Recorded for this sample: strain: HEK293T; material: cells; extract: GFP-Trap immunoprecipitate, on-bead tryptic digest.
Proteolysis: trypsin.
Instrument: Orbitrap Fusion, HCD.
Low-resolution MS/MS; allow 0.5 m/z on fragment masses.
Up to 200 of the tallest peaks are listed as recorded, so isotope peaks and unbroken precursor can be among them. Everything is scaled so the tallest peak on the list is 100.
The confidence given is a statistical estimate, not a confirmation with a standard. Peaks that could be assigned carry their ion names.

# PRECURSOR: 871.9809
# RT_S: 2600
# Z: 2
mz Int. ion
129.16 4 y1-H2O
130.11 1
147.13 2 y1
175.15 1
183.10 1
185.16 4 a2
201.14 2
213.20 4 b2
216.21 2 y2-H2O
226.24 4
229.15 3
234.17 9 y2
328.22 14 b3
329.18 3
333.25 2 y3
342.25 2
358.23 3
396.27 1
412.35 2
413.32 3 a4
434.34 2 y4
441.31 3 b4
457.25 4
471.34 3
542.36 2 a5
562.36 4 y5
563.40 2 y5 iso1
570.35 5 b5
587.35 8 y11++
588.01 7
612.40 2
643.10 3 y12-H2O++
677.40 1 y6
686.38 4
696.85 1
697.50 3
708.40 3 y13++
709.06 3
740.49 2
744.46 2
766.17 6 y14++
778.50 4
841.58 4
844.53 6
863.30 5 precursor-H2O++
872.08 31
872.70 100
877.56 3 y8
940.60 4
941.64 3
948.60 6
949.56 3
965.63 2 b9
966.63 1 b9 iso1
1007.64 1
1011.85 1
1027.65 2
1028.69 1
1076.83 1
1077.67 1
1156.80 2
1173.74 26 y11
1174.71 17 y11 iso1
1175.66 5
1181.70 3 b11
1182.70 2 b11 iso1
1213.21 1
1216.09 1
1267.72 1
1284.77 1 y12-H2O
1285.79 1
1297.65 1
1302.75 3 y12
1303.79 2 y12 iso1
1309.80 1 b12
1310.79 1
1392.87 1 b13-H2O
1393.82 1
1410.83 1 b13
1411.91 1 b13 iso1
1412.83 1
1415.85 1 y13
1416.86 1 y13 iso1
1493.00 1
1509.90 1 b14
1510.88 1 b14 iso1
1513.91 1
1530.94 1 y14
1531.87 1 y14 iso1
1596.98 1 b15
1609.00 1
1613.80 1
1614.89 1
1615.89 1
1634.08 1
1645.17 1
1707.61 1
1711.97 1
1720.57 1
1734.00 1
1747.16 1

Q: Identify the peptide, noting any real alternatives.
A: VLDLEPKAVTDQTVSK, probability 0.99

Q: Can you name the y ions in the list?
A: y1, y2, y3, y4, y5, y6, y8, y11, y12, y13 and y14.

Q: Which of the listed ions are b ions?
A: b2, b3, b4, b5, b9, b11, b12, b13, b14 and b15.